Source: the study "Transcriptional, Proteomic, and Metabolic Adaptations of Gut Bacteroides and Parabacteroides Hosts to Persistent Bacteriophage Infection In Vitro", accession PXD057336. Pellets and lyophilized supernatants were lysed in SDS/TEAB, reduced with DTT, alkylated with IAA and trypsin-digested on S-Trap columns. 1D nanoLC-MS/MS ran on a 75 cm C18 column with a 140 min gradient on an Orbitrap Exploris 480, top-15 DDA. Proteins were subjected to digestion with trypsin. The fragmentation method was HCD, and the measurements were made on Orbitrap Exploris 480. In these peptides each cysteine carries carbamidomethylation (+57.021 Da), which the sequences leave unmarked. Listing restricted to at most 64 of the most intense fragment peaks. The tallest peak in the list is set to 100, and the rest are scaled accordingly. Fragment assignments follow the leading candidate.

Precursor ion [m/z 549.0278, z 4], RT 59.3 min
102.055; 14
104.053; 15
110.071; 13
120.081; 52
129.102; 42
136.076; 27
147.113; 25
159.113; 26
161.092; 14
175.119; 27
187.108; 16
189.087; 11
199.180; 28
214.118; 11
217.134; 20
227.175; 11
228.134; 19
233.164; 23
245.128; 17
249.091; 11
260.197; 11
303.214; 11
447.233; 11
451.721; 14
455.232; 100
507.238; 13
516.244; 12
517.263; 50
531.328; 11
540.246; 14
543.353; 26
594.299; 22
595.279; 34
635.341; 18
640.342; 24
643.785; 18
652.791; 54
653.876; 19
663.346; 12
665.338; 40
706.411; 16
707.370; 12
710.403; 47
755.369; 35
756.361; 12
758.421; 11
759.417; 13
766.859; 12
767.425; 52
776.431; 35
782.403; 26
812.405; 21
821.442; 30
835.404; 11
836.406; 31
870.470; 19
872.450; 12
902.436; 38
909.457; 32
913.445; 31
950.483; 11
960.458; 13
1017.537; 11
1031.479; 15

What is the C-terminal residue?
Arginine, written R.

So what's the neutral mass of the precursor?
Subtract 1.00728 from the m/z and multiply the result by 4: 2192.082 Da.

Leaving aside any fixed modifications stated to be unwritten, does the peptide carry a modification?
No, none.

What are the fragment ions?
y(1) 175.119, y(2) 303.214, y(5) 640.342, y(6) 755.369, y(7) 902.436, y(7) 2+ 451.721, y(8) 1031.479, y(8) 2+ 516.244, y(10) 2+ 595.279, y(11) 2+ 652.791, b(2) 214.118, b(6) 663.346, b(7) 776.431, y(8)-H2O 2+ 507.238, y(11)-H2O 2+ 643.785, b(7)-H2O 758.421, Imm-E 102.055, Imm-F 120.081, Imm-Y 136.076

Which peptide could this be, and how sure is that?
VNYKGTLIDGTEFDSSYKR
Confidence: 99%
Probable co-eluting peptide: TSPFAFTGNR/2 at m/z 549.27, with b(2) 189.087, y(4) 447.233, y(5) 594.299, y(6) 665.338, y(7) 812.405, y(8) 909.457